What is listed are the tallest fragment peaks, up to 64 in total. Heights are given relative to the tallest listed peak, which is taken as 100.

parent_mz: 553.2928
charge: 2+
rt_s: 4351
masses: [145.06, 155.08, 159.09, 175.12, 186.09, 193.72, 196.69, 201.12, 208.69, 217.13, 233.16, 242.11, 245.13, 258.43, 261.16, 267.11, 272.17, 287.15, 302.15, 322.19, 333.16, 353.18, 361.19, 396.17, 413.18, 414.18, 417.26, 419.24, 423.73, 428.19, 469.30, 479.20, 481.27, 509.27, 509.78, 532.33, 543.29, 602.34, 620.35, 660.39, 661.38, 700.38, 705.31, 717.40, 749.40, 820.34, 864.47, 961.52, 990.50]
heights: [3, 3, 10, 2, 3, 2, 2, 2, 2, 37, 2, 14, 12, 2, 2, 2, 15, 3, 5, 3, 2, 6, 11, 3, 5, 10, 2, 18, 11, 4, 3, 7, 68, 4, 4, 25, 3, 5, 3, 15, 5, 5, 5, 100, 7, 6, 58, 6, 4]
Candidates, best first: {"SGPFGQIFRP": "tentative, 50%", "SGPFGQLFRP": "tentative, 50%"}
These differ only by I and L, which have the same mass.
Measured neutral mass: 1104.571 Da
Assigned peaks (first sequence):
145.06,b(2)
155.08,int(GP)
186.09,int(GQ)
217.13,int(PF-CO)
233.16,int(IF-CO)
242.11,b(3)
245.13,int(PF)
261.16,int(IF)
272.17,y(2)
302.15,int(GPF)
322.19,y(5)-NH3(2+)
333.16,int(FGQ)
417.26,int(IFR)
419.24,y(3)
428.19,b(5)-H2O
481.27,y(8)(2+)
509.78,y(9)(2+)
532.33,y(4)
543.29,int(PFGQI)
660.39,y(5)
700.38,y(6)-NH3
717.40,y(6)
864.47,y(7)
961.52,y(8)
990.50,b(9)

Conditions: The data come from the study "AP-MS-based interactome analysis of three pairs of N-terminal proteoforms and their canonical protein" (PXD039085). The specimen is from Homo sapiens. Recorded for this sample: strain: HEK293T; material: cells (anti-FLAG pull-down from lysate); treatment: bait PAIP1-FLAG canonical (full-length). The digest was prepared with trypsin. Peptides were fragmented with HCD and the spectra were recorded on Q Exactive HF.